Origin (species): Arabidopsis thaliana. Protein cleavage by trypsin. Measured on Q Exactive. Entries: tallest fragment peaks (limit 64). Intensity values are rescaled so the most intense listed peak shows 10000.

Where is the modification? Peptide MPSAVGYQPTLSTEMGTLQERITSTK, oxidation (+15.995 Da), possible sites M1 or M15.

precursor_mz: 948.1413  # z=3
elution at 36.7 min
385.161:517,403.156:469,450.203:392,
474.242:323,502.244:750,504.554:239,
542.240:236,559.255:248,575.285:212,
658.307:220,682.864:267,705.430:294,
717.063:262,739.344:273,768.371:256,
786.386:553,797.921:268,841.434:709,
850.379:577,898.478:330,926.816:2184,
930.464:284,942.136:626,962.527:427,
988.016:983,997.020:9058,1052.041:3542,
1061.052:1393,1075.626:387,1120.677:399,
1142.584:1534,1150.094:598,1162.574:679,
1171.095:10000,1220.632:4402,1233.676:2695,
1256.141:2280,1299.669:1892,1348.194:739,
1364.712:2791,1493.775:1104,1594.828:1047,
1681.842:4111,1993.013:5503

Localized to M1: M(ox)PSAVGYQPTLSTEMGTLQERITSTK. Judged by y18²⁺ at 997.020, y21²⁺ at 1171.095 and y18 at 1993.013, the fit is to M1 and not to M15.

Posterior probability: 99%
Matched peaks:
b4-H2O 385.161
a5 474.242
b5 502.244
b6 559.255
internal PSAVGY 575.285
y12²⁺ 682.864
y6 705.430
b8-CH4SO 786.386
y14²⁺ 797.921
y15²⁺ 841.434
b8 850.379
precursor-H2O³⁺ 942.136
y8 962.527
y18-H2O²⁺ 988.016
y18²⁺ 997.020
y19-H2O²⁺ 1052.041
y19²⁺ 1061.052
y9 1075.626
y20²⁺ 1142.584
y21-NH3²⁺ 1162.574
y21²⁺ 1171.095
y22²⁺ 1220.632
y11 1233.676
y23²⁺ 1256.141
y24²⁺ 1299.669
y25²⁺ 1348.194
y12 1364.712
y13 1493.775
y14 1594.828
y15 1681.842
y18 1993.013